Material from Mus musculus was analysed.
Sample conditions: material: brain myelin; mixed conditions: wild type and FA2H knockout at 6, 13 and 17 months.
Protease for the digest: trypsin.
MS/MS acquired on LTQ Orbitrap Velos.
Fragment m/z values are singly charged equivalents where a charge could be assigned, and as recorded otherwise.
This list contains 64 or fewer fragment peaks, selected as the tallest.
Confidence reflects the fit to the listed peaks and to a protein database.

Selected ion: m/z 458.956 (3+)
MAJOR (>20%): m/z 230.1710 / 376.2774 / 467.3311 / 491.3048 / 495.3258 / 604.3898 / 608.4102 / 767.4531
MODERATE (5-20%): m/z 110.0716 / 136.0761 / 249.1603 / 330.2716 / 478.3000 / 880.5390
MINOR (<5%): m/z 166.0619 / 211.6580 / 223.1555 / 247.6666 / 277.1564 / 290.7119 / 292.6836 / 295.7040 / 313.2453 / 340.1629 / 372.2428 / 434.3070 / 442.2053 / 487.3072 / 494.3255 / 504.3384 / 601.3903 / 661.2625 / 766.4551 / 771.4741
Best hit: K[+229.1629]HIYIDK[+229.1629] 85%; else none of these 15%
PTMs: a TMT 6/10/11-plex tag on K1 and a TMT 6/10/11-plex tag on K7 | Elemental formula: C59[13C]8H109N13[15N]2O15 | Monoisotopic mass: 1373.8437 Da | Matched intensity: 91% | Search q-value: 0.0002 | Source protein: Succinate--CoA ligase [ADP/GDP-forming] subunit alpha, mitochondrial (Suclg1, Q9WUM5) | Organism: Mus musculus | Measured neutral mass: 1373.846 Da | Residues the ladder does not order: K1-H2
Assignments: imm(H) 110.07 | imm(Y) 136.08 | cleaved tag 230.17 | int IY-CO 249.16 | int IY 277.16 | b3-H2O^2+ 295.70 | a1 330.27 | y1 376.28 | a2 467.33 | b2-NH3 478.30 | y2 491.30 | b2 495.33 | y3 604.39 | b3 608.41 | y4 767.45 | b4 771.47 | y5 880.54